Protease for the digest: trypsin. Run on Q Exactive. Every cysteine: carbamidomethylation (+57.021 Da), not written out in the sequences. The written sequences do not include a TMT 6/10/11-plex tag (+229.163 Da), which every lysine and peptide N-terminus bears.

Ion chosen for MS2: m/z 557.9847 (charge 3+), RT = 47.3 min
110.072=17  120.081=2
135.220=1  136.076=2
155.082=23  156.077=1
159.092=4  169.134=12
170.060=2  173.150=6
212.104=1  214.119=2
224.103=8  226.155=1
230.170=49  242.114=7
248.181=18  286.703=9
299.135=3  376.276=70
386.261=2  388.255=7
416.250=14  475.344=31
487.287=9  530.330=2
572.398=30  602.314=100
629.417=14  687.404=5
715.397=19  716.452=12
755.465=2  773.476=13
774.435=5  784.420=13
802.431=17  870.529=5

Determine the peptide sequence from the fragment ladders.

Precursor record: m/z 557.9847 | charge 3+ | neutral mass 1670.932 Da.

y series from the C-terminal end, starting value H2O + H+ (19.018):
y1 376.276: +357.258 = K(+229.16)
y2 475.344: +99.068 = V
y3 572.398: +97.054 = P
y4 629.417: +57.019 = G
y5 716.452: +87.035 = S
y6 773.476: +57.024 = G
y7 870.529: +97.053 = P
What is left from the last y ion to MH+: 801.41 = residues left unassigned

b ladder, starting at 1.007 for a proton, read from the N-terminus:
b1 416.250: +415.243 = W with the terminal +229.16
b2 487.287: +71.037 = A
b3 602.314: +115.027 = D
b4 715.397: +113.083 = L/I
b5 802.431: +87.034 = S

The matching peptide is WADLSPGSGPVK; 1670.940 Da is its calculated mass. The masses do not tell L from I, so that choice is not read from the ladders.

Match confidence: almost certain, 99%
Explained peaks: {"376.276": "y1", "475.344": "y2", "572.398": "y3", "286.703": "y3^2", "629.417": "y4", "716.452": "y5", "773.476": "y6", "870.529": "y7", "416.250": "b1", "487.287": "b2", "602.314": "b3", "715.397": "b4", "802.431": "b5", "755.465": "y6-H2O", "784.420": "b5-H2O", "388.255": "a1", "687.404": "a4", "774.435": "a5", "155.082": "int PG", "224.103": "int SPG-H2O", "242.114": "int SPG", "299.135": "int PGSG", "159.092": "immonium W", "230.170": "cleaved tag"}